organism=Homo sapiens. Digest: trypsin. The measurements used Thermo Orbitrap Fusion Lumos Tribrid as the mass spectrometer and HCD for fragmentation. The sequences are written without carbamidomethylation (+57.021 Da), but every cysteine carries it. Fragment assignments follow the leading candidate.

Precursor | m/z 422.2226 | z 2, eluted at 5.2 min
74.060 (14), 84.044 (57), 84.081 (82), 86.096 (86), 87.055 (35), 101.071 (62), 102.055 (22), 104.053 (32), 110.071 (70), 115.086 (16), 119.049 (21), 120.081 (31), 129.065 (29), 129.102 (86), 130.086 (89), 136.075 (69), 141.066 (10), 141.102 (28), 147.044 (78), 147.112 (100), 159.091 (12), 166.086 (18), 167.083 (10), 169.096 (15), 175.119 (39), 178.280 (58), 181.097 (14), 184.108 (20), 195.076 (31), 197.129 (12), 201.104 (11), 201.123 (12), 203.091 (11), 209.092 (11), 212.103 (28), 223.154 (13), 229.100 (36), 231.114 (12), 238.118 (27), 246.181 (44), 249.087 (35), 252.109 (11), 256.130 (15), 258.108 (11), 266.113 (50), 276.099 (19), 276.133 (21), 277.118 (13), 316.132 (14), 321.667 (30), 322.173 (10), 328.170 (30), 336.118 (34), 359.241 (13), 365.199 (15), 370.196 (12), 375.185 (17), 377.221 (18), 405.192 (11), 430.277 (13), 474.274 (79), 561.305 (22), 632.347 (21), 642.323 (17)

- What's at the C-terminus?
  It is lysine (K).

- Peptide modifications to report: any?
  No, nothing to report.

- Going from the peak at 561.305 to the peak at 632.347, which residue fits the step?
  The separation is 71.042, consistent with alanine (A) at residue mass 71.037.

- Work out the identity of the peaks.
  [(147.112, "y1"), (246.181, "y2"), (377.221, "y3"), (474.274, "y4"), (561.305, "y5"), (632.347, "y6"), (365.199, "y7²⁺"), (212.103, "b2"), (129.102, "y1-H2O"), (130.086, "y1-NH3"), (195.076, "b2-NH3"), (266.113, "b3-NH3"), (87.055, "a1"), (184.108, "a2"), (238.118, "internal PAS-H2O"), (256.130, "internal PAS"), (316.132, "internal SPM"), (328.170, "internal PMV"), (84.081, "imm K-NH3"), (104.053, "imm M")]

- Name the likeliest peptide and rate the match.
  NPASPMVK, probability 0.99

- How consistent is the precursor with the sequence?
  Since the calculated m/z is 422.2233, the error works out to -1.6 ppm.

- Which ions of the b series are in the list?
  b2.

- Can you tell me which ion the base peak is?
  m/z 147.112 represents y1, namely the last residue (K), charge 1+.

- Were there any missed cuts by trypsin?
  Missed sites: 0.